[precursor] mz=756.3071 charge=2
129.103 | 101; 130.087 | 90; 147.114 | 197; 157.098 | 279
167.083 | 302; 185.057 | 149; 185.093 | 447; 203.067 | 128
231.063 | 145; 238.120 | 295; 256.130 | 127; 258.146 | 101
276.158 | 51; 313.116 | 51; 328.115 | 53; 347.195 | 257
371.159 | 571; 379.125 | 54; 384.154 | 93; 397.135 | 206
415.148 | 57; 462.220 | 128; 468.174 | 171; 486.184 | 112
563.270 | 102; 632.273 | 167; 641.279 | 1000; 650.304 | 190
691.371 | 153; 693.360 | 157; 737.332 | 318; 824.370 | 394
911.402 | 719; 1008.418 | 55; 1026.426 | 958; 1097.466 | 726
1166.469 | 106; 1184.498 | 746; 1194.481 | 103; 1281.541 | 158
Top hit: DDPSADSSSSTDAEK
ID confidence: 0.99
Alternative assignments: n/a
Elemental formula: C57H90N16O32; Theoretical neutral mass: 1510.5907 Da; Mass error: +5.9 ppm; Intensity explained: 92%; Bonds covered: 13 of 14; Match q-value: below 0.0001; Measured neutral mass: 1510.600 Da
Annotated peaks:
- y13 2+, 641.28
- y10, 1026.43
- y12, 1184.50
- y11, 1097.47
- y9, 911.40
- int(DPSA), 371.16
- int(PS), 185.09
- y8, 824.37
- y7, 737.33
- int(PS-H2O), 167.08
- int(PSA-H2O), 238.12
- int(PS-CO), 157.10
- y3, 347.20
- b4-H2O, 397.14
- y1, 147.11
- y6, 650.30
- b5-H2O, 468.17
- y13-H2O 2+, 632.27
- y13, 1281.54
- b2, 231.06
- a2, 203.07
- y4, 462.22
- int(PSA), 256.13
- b5, 486.18
- y5, 563.27
- y2-H2O, 258.15
- y1-H2O, 129.10
- y1-NH3, 130.09
- b4, 415.15
- y10-H2O, 1008.42
- b3, 328.12
- y2, 276.16

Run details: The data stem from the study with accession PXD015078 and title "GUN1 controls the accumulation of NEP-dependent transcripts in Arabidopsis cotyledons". The sample material stems from Arabidopsis thaliana. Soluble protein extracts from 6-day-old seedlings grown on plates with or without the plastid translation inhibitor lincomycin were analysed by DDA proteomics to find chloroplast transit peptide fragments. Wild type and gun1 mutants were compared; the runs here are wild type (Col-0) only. Sample details: strain: Col-0; genotype: wild type; material: seedlings (cotyledons); treatment: lincomycin; time: 6 days after sowing; extract: soluble protein fraction. Digestion protease: trypsin. Tandem mass spectra were obtained on Q Exactive.